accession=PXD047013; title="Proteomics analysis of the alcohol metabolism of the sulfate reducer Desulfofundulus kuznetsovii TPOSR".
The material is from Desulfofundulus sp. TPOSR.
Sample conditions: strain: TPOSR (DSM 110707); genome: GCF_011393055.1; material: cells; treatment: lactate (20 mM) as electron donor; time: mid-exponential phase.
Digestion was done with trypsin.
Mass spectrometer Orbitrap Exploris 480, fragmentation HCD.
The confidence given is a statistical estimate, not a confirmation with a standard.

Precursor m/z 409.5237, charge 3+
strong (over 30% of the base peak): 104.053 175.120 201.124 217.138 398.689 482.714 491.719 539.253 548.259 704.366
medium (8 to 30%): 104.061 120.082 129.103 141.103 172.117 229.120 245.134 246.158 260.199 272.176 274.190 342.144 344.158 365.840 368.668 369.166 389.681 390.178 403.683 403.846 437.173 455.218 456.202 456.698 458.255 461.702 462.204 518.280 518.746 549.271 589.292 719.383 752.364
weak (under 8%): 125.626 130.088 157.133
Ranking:
1. MLADLAVNDAR plus a calcium ion in place of two protons (+37.947 Da), site not determined, probability 0.90
From protein: Large ribosomal subunit protein bL20 (rplT, A0A1M6F744) | Neutral mass: 1225.549 Da
Ions assigned:
ion	m/z
imm(M)	104.053
y1	175.120
int(DL-CO)	201.124
a2	217.138
int(DL)	229.120
b2	245.134
y2	246.158
y6++	342.144
y7-H2O++	389.681
y7-NH3++	390.178
y7++	398.689
precursor-NH3+++	403.846
y8++	456.202
y9-H2O++	482.714
y9++	491.719
y10-H2O++	539.253
y10++	548.259